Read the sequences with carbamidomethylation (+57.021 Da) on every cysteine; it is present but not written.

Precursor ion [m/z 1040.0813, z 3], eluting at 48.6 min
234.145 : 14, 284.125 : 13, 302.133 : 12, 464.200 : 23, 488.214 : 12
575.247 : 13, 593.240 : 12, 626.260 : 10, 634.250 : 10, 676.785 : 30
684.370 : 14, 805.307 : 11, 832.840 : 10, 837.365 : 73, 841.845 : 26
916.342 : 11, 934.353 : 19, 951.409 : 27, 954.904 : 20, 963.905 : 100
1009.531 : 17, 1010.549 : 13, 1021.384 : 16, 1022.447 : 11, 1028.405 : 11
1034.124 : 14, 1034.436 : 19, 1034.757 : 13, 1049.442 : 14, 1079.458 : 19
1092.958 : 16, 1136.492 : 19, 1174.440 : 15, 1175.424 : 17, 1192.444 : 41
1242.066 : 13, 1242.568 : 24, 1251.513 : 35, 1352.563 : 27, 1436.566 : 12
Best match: ATEWSDDESGNPFGGSETN[+0.9840]GGANPFEDDSK 99%
PTMs: deamidation on N19
Calculated mass: 3117.2232 Da
Matched intensity: 82%
Backbone bonds with an ion: 18 of 29
Species: Homo sapiens
Precursor neutral mass: 3117.222 Da
Order taken from the database: A1-E3, G10-N11, P12-F13, G14-E17, P24-F25, S29-K30
Fragment matches:
* 234.145 = y2
* 284.125 = b3-H2O
* 302.133 = b3
* 464.200 = y4
* 488.214 = b4
* 575.247 = b5
* 593.240 = y5
* 626.260 = y12(2+)
* 676.785 = y13(2+)
* 805.307 = b7
* 832.840 = y17-H2O(2+)
* 837.365 = y7
* 841.845 = y17(2+)
* 916.342 = b8-H2O
* 934.353 = b8
* 951.409 = y8
* 954.904 = y19-H2O(2+)
* 963.905 = y19(2+)
* 1021.384 = b9
* 1022.447 = y9
* 1049.442 = y21(2+)
* 1079.458 = y10
* 1092.958 = y22(2+)
* 1136.492 = y11
* 1174.440 = b11-H2O
* 1175.424 = b11-NH3
* 1192.444 = b11
* 1251.513 = y12
* 1352.563 = y13
* 1436.566 = b13

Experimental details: The analysed material came from Homo sapiens. The experiment used HCD for fragmentation.